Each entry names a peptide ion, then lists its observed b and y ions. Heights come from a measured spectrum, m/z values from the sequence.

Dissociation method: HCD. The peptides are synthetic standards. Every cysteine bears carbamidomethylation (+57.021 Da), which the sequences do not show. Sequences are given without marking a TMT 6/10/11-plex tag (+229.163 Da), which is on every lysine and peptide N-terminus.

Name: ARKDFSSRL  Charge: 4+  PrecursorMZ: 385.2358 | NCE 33
229.158, 3 b2(2+)
272.194, 2 b3(3+)
301.207, 3 b1
310.536, 100 b4(3+)
375.235, 7 y3
388.569, 2 b6(3+)
417.580, 4 b7(3+)
462.267, 17 y4
609.336, 26 y5
724.362, 2 y6

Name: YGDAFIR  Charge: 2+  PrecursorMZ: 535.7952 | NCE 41
175.119, 97 y1
288.203, 7 y2
393.234, 12 b1
435.271, 4 y3
450.255, 6 b2
506.309, 77 y4
565.282, 100 b3
621.336, 2 y5
636.319, 70 b4
678.357, 15 y6
783.387, 38 b5

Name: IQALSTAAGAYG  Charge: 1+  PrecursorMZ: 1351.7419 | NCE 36
239.103, 1 y2
343.254, 54 b1
471.313, 100 b2
542.350, 95 b3
655.434, 59 b4
742.466, 45 b5
843.514, 28 b6
914.551, 24 b7
985.588, 13 b8
1042.609, 18 b9
1113.646, 5 b10

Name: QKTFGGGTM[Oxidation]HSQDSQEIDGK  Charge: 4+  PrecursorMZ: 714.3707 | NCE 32
376.276, 14 y1
433.297, 71 y2
482.305, 6 b4(2+)
536.285, 23 b11(3+)
548.324, 100 y3
578.971, 14 b12(3+)
617.314, 49 b13(3+)
618.361, 14 b8(2+)
646.324, 20 b14(3+)
661.408, 63 y4
689.011, 23 b15(3+)
691.879, 29 b9(2+)
732.025, 63 b16(3+)
760.408, 14 b10(2+)
769.719, 9 b17(3+)
790.451, 46 y5
808.062, 11 b18(3+)
918.509, 11 y6
1005.541, 11 y7
1120.568, 9 y8

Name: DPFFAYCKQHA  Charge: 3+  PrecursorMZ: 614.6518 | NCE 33
227.114, 88 y2
345.197, 100 b1
355.172, 5 y3
356.719, 6 y4(2+)
436.734, 18 y5(2+)
442.250, 19 b2
518.266, 22 y6(2+)
553.784, 12 y7(2+)
589.318, 89 b3
627.319, 7 y8(2+)
700.853, 3 y9(2+)
712.430, 16 y4
736.387, 58 b4
744.391, 53 b8(2+)
749.379, 16 y10(2+)
807.424, 65 b5
808.421, 97 b9(2+)
872.461, 19 y5
970.487, 13 b6
1035.524, 10 y6
1106.561, 6 y7
1130.518, 2 b7
1253.630, 2 y8

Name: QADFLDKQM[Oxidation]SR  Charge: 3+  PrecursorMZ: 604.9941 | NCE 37
120.081, 12 F immonium
175.119, 30 y1
262.151, 12 y2
358.229, 28 b1
429.266, 14 b2
447.755, 34 y5(2+)
544.293, 100 b3
635.345, 18 y8(2+)
638.869, 30 b7(2+)
691.361, 34 b4
702.898, 32 b8(2+)
728.377, 6 y10(2+)
776.416, 6 b9(2+)
804.445, 10 b5
819.932, 8 b10(2+)
919.472, 52 b6

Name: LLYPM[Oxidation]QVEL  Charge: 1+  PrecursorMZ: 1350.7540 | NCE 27
343.254, 10 b1
456.338, 29 b2
488.271, 2 y4
619.402, 100 b3
716.454, 2 b4
732.360, 39 y6
863.490, 5 b5
895.423, 9 y7
991.548, 9 b6
1008.507, 2 y8
1090.617, 16 b7
1219.659, 10 b8

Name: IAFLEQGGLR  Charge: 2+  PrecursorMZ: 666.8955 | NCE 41
175.119, 86 y1
288.203, 6 y2
343.254, 75 b1
345.224, 8 y3
402.246, 22 y4
414.291, 75 b2
530.305, 61 y5
561.360, 100 b3
659.347, 17 y6
674.444, 62 b4
772.431, 22 y7
803.486, 51 b5
919.500, 33 y8
931.545, 12 b6
988.567, 11 b7
990.537, 85 y9
1045.588, 18 b8

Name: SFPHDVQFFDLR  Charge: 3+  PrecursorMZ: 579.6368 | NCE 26
175.119, 6 y1
288.203, 87 y2
349.695, 23 b4(2+)
407.208, 91 b5(2+)
456.742, 41 b6(2+)
464.271, 20 b2
520.772, 48 b7(2+)
550.298, 9 y4
561.323, 8 b3
594.306, 16 b8(2+)
697.367, 22 y5
698.382, 9 b4
725.354, 100 b10(2+)
813.409, 3 b5
825.425, 32 y6
912.478, 8 b6
924.494, 17 y7
1039.521, 23 y8
1040.536, 5 b7